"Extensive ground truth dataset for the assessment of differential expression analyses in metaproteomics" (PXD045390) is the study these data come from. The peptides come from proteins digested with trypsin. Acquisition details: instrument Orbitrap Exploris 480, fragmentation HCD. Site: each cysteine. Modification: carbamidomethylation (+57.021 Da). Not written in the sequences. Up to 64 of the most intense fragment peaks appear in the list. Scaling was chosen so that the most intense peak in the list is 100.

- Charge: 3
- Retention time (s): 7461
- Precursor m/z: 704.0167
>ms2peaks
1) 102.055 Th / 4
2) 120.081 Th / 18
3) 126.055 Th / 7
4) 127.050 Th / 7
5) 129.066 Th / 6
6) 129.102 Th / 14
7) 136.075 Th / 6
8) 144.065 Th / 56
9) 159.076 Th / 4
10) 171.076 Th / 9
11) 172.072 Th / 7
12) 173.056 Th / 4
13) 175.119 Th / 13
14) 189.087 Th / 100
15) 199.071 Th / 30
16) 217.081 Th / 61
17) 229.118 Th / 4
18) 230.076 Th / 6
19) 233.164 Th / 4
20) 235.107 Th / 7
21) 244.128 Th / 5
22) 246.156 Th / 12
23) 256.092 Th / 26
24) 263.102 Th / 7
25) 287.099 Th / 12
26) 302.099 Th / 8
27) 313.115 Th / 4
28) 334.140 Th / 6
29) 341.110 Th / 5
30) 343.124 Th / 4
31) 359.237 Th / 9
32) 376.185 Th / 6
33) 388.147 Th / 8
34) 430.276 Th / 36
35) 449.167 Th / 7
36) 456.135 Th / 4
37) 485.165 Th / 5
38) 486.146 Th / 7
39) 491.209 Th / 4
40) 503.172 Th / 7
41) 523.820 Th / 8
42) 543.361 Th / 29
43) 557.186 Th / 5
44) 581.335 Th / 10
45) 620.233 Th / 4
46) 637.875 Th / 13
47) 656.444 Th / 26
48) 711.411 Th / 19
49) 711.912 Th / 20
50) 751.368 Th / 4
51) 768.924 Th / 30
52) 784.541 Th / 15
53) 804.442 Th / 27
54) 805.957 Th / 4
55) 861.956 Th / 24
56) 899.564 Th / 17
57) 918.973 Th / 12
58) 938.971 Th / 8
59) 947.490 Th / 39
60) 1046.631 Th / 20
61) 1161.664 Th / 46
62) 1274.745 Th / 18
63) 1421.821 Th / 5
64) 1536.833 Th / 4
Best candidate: DTGNDADFIDFDKLIAIAR
Confidence: almost certain, 99%
Modifications: none
Chemical formula: C93H144N24O32
Theoretical neutral mass: 2109.0378 Da
Mass error: -4.5 ppm
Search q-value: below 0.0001
Residues whose order the peaks leave open: D1-T2
Peaks accounted for: 175.119 = y(1), 246.156 = y(2), 359.237 = y(3), 430.276 = y(4), 543.361 = y(5), 656.444 = y(6), 784.541 = y(7), 899.564 = y(8), 1046.631 = y(9), 523.820 = y(9)^2+, 1161.664 = y(10), 581.335 = y(10)^2+, 1274.745 = y(11), 637.875 = y(11)^2+, 1421.821 = y(12), 711.411 = y(12)^2+, 1536.833 = y(13), 768.924 = y(13)^2+, 804.442 = y(14)^2+, 861.956 = y(15)^2+, 918.973 = y(16)^2+, 947.490 = y(17)^2+, 217.081 = b(2), 388.147 = b(4), 503.172 = b(5), 938.971 = y(17)-NH3^2+, 199.071 = b(2)-H2O, 256.092 = b(3)-H2O, 485.165 = b(5)-H2O, 486.146 = b(5)-NH3, 557.186 = b(6)-NH3, 189.087 = a(2), 159.076 = TG internal, 172.072 = GN internal, 229.118 = ID internal, 230.076 = ND internal, 235.107 = DF-CO internal, 244.128 = DK internal, 263.102 = DF internal, 287.099 = GND internal, 302.099 = DAD internal, 334.140 = ADF internal, 376.185 = DFI internal, 449.167 = DADF internal, 491.209 = DFID internal, 120.081 = imm(F), 711.912 = y(12)^2+ iso1